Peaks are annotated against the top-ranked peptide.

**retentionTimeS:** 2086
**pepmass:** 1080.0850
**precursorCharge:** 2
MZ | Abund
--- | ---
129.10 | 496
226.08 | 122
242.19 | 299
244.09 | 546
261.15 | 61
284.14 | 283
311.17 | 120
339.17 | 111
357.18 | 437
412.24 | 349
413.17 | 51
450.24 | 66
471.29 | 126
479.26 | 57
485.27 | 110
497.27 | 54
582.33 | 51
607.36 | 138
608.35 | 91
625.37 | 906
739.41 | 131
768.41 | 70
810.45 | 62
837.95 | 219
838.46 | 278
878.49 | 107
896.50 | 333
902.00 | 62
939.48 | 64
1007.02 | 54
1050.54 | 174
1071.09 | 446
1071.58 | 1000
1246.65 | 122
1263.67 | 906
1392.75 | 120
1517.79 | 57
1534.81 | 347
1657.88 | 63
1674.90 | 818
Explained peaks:
- y2, 261.15
- y4, 471.29
- y6, 625.37
- y7, 739.41
- y8, 810.45
- y9, 939.48
- y12, 1263.67
- y15, 1674.90
- y15^2, 837.95
- y16^2, 902.00
- b2, 244.09
- b3, 357.18
- b4, 485.27
- b5, 582.33
- b6, 768.41
- b7, 896.50
- b13, 1534.81
- b18^2, 1007.02
- y1-H2O, 129.10
- y6-NH3, 608.35
- y12-NH3, 1246.65
- y15-NH3, 1657.88
- b2-H2O, 226.08
- b3-H2O, 339.17
- b7-H2O, 878.49
- b13-NH3, 1517.79
- prec-H2O^2, 1071.09
- prec-NH3^2, 1071.58
- int(LK), 242.19
- int(PW), 284.14
- int(KPW), 412.24
- int(PGPLN), 479.26
Peptide: ENLKPWKPQVEANPGPLNK 0.99
Elemental formula: C98H155N27O28
Precursor error: +0.9 ppm
Matched intensity: 90%
Measured neutral mass: 2158.155 Da
Residues whose order the peaks leave open: E1-N2, P8-V10, P14-G15, P16-L17

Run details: The analysed material came from Homo sapiens. Digestion: trypsin. Ion dissociation was performed by HCD.